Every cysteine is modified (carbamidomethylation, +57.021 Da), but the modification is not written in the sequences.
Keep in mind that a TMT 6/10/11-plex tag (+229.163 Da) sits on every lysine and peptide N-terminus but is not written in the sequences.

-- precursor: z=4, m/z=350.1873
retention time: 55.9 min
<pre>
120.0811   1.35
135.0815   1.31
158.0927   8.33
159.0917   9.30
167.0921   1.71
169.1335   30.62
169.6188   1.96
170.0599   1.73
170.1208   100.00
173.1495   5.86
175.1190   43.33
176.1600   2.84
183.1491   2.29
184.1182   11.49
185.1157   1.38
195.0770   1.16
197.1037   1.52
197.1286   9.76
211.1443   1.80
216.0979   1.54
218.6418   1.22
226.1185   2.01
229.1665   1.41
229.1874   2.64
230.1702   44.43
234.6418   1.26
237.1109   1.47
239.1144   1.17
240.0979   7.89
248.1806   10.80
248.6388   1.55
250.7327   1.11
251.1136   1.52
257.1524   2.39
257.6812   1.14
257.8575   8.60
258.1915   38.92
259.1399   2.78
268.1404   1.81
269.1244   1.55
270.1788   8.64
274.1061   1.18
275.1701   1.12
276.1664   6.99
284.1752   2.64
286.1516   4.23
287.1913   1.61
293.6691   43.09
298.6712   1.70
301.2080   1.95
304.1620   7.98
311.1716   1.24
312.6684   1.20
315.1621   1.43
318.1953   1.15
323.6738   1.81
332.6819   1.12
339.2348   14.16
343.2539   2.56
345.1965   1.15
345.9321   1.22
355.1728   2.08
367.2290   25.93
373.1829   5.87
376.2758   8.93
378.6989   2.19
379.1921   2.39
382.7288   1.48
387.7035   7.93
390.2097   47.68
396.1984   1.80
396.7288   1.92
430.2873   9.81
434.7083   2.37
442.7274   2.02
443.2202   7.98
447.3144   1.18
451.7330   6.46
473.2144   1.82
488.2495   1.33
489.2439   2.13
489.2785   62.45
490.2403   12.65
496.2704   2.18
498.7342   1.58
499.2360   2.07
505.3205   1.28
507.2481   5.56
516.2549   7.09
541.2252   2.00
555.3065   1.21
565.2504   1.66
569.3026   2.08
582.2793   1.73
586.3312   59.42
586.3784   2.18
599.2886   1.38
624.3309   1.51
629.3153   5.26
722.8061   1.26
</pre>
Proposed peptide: HEQQRWER (0.99)
Monoisotopic mass: 1396.7163 Da
Mass error: +2.7 ppm
Bonds covered: 7 of 7
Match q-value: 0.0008
Protein: Rho guanine nucleotide exchange factor 18 (ARHGEF18, Q6ZSZ5)
Position in protein: 1065-1072
Taxon: Homo sapiens
Stretches of unproven order: none
Peak assignments:
y1-NH3	158.0927
W immonium	159.0917
y1	175.1190
b1++	184.1182
whole tag	230.1702
y3-NH3++	237.1109
b2++	248.6388
y2-H2O	286.1516
y2	304.1620
b3++	312.6684
y4-NH3++	315.1621
y4++	323.6738
a1	339.2348
precursor-NH3++++	345.9321
b1	367.2290
y5-H2O++	378.6989
y5-NH3++	379.1921
y5++	387.7035
y6-H2O++	442.7274
y6-NH3++	443.2202
y6++	451.7330
y3-NH3	473.2144
y3	490.2403
b2	496.2704
y7-H2O++	507.2481
y7++	516.2549
b3	624.3309
y4-NH3	629.3153

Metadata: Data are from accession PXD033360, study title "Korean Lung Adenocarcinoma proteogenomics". Species of origin: Homo sapiens. Sample conditions: material: lung tissue; clinical group: never-smoker lung adenocarcinoma without EGFR or ALK alteration; extract: tryptic peptides, high-pH reversed-phase fraction, global proteome; fraction: 10. The digestion used trypsin. The mass spectrometer used was Q Exactive, with HCD as the fragmentation method.